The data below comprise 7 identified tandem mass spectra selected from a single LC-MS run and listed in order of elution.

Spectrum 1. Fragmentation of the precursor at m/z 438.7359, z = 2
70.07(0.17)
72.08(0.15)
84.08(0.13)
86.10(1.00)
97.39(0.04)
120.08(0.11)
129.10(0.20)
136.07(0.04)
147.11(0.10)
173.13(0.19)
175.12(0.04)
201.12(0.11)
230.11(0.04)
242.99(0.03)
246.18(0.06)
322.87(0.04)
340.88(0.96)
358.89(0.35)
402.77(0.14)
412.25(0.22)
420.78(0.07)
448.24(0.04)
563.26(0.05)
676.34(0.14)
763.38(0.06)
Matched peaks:
y1 +K 147.11
y2 +V 246.18
y4 +SD 448.24
y5 +D 563.26
y6 +L 676.34
y7 +S 763.38
b2 +LS 201.12
y1-H2O 129.10
a2 173.13
V immonium 72.08
K-NH3 immonium 84.08
L/I immonium 86.10
Sequences that fit:
1. LSLDSDVK - secure
Modified residues: none
Calculated monoisotopic mass: 875.4600 Da
Mass error: -3.2 ppm

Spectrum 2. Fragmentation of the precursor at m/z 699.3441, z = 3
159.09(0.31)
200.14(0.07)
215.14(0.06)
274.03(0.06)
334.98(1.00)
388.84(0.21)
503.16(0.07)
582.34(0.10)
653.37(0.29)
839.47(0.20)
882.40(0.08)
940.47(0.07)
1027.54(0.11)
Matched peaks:
y5 582.34
y6 +A 653.37
y7 +W 839.47
y9 +ST 1027.54
b8 940.47
W immonium 159.09
Sequences that fit:
1. VDEAKPNWESTWAVQHAK - probable
Modified residues: none
Calculated monoisotopic mass: 2095.0123 Da
Mass error: -0.9 ppm

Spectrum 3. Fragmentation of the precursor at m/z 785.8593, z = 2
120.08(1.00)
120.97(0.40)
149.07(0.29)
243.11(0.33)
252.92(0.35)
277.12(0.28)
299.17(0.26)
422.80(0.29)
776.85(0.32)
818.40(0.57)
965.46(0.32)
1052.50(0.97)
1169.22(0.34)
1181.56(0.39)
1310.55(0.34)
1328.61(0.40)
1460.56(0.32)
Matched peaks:
y7 818.40
y8 +F 965.46
y9 +S 1052.50
y10 +E 1181.56
y11 +F 1328.61
b2 +QN 243.11
prec-H2O(2+) 776.85
internal FE 277.12
F immonium 120.08
Sequences that fit:
1. QNFESFEDNTAIR - probable
Modified residues: none
Calculated monoisotopic mass: 1569.7059 Da
Mass error: -1.2 ppm

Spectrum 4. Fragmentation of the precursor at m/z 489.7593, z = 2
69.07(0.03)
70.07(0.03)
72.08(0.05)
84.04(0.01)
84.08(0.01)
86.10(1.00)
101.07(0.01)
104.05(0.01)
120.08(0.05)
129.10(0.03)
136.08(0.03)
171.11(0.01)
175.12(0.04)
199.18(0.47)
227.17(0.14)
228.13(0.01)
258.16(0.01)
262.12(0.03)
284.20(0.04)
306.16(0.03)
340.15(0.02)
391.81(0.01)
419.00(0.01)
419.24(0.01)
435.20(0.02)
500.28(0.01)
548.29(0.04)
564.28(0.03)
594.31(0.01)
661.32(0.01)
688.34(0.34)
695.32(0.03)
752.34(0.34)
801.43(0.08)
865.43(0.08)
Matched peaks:
y1 +R 175.12
y2 +M 306.16
y3 +E 435.20
y4 +L 548.29
y5 +M[Oxidation] 695.32
y6 +G 752.34
y7 +L 865.43
b2 +IL 227.17
b3 +G 284.20
y6-CH4SO 688.34
y7-CH4SO 801.43
a2 199.18
internal LG 171.11
E-H2O immonium 84.04
L/I immonium 86.10
M immonium 104.05
Sequences that fit:
1. ILGM[Oxidation]LEMR - secure
Modified residues: oxidation on M4
Calculated monoisotopic mass: 977.5038 Da
Mass error: +0.2 ppm

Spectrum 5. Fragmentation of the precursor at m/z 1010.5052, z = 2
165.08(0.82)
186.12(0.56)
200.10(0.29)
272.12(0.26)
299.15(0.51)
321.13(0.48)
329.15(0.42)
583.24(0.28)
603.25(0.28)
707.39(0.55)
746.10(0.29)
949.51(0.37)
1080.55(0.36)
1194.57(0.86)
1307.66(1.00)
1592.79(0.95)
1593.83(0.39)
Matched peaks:
y9 949.51
y10 +M 1080.55
y11 +N 1194.57
y12 +L 1307.66
y15 +GDI 1592.79
b2 +QA 200.10
b3 +E 329.15
b6-NH3 583.24
internal VGD 272.12
Sequences that fit:
1. QAEVGDILNMTDVTTLGSR - probable
Modified residues: none
Calculated monoisotopic mass: 2018.9943 Da
Mass error: +0.8 ppm

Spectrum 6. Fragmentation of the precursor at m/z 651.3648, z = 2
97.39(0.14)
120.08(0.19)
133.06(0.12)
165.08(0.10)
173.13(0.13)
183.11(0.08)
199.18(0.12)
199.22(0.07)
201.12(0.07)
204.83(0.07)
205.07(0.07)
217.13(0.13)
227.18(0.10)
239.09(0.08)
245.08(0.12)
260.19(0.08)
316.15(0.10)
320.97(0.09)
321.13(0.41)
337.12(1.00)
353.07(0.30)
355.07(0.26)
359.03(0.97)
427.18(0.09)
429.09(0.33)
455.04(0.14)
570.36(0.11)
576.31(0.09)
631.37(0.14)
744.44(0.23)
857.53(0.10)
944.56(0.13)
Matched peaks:
y2 +LK 260.19
y5 +LEE 631.37
y6 +I 744.44
y7 +I 857.53
y8 +S 944.56
b2 +ED 245.08
b4-H2O 427.18
Sequences that fit:
1. EDLSIILEELK - probable
Modified residues: none
Calculated monoisotopic mass: 1300.7126 Da
Mass error: +1.9 ppm

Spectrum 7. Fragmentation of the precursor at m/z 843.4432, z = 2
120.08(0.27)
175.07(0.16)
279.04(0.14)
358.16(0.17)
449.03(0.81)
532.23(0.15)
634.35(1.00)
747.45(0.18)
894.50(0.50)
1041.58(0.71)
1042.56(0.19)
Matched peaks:
y5 634.35
y6 +L 747.45
y7 +F 894.50
y8 +F 1041.58
b2 +SS 175.07
b5 +LDE 532.23
internal LDE 358.16
F immonium 120.08
Sequences that fit:
1. SSLDELFFLPNYIK - probable
Modified residues: none
Calculated monoisotopic mass: 1684.8712 Da
Mass error: +0.4 ppm

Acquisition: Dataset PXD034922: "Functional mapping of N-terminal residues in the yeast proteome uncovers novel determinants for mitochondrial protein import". The biological material was derived from Saccharomyces cerevisiae. Recorded for this sample: strain: BY4741; material: cells; genotype: NAT3-protein A tagged; treatment: bait Nat3p (NatB); extract: IgG affinity purification of translating ribosomes (sel-TRAP). The peptides result from digestion with trypsin. Instrument: Q Exactive (fragmentation by HCD).